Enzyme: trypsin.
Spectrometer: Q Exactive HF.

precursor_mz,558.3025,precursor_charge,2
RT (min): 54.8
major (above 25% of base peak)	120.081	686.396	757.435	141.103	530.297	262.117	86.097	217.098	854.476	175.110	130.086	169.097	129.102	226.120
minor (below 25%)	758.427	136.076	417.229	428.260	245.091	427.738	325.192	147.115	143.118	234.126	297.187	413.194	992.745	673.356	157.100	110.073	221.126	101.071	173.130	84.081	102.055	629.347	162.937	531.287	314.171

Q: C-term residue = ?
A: R, arginine.

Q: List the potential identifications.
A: FNPAGVIQNR
Certainty: high, 99%
Also possible: -

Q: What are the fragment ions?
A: 86.097 = imm L/I; 101.071 = imm Q; 120.081 = imm F; 141.103 = int PA-CO; 169.097 = int PA; 234.126 = a_2; 245.091 = b_2-NH3; 262.117 = b_2; 417.229 = y_3; 427.738 = y_8++; 530.297 = y_4; 686.396 = y_6; 757.435 = y_7; 854.476 = y_8

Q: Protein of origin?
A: Cell wall-associated serine protease PrtA (prtA, A0A0H2ZRA8, Streptococcus pneumoniae), residues 993 to 1002.

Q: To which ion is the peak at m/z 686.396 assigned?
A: mz=686.396; ion=y_6; description=the last 6 residues (GVIQNR), charge 1+